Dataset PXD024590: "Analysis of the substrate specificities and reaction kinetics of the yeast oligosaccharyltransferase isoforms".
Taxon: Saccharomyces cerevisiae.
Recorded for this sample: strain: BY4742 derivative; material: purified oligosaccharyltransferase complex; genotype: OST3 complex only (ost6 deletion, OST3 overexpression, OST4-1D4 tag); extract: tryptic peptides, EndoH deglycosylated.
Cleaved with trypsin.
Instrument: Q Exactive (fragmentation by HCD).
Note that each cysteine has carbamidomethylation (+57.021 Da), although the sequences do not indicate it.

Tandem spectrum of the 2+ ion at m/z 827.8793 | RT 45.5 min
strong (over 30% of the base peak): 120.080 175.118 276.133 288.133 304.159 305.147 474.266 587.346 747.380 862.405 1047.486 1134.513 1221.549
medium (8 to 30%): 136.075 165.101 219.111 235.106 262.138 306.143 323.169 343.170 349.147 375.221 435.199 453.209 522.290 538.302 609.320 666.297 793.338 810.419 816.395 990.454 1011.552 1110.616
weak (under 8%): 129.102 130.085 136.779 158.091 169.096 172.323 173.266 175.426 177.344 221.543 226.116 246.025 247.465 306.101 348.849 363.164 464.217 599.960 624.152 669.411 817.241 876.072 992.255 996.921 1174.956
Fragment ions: 120.08 [imm(F)], 158.09 [y(1)-17], 175.12 [y(1)], 276.13 [FQ internal], 288.13 [b(3)-18], 304.16 [y(2)], 306.14 [b(3)], 363.16 [FQS internal], 474.27 [y(4)], 587.35 [y(5)], 666.30 [y(12)-18^2+], 747.38 [y(6)], 793.34 [b(8)], 862.41 [y(7)], 990.45 [y(8)], 1047.49 [y(9)], 1134.51 [y(10)], 1221.55 [y(11)]
Interpretation: GTFQSSGQN[+0.9840]CIGIER
Certainty: 99%
Mods: deamidation on N9
Elemental formula: C67H107N21O26S
Theoretical neutral mass: 1653.7417 Da
Share of listed intensity explained: 69%
Backbone bonds with an ion: 11 of 14
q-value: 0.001
Organism: Saccharomyces cerevisiae
Order not fixed by the main ion series: G1-F3, G12-I13